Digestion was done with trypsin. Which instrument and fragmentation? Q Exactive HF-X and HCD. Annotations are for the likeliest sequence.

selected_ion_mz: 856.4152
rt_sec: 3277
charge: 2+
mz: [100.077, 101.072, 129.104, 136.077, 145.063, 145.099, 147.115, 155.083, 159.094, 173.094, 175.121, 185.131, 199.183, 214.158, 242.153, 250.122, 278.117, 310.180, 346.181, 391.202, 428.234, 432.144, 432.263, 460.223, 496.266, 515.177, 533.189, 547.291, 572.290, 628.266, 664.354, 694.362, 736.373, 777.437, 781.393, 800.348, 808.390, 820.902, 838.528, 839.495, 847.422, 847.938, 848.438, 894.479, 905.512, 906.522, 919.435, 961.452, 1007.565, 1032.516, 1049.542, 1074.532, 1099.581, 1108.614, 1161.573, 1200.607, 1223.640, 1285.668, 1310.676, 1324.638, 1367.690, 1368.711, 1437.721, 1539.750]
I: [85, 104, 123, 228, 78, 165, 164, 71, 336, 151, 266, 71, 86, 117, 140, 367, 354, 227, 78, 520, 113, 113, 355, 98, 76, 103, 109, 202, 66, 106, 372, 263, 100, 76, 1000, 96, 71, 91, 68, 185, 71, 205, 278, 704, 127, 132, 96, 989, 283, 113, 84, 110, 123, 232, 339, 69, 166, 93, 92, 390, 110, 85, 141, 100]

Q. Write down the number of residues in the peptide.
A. It has 17 residues.

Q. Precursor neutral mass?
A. 1710.816 Da, obtained as 2 × (m/z − 1.00728).

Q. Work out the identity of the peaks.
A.
y1	175.12
y4	432.26
y5	547.29
y6	694.36
y7	781.39
y8	894.48
y9	1007.57
y10	1108.61
y11	1223.64
y12	1310.68
y13	1367.69
y15	1539.75
y16++	820.90
b2	173.09
b2-H2O	155.08
b9-H2O	800.35
a2	145.10
precursor-H2O++	847.42

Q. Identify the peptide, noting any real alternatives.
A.
* ATN[Deamidated]GGSDTLLSFDSGLR	90%

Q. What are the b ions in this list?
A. b2.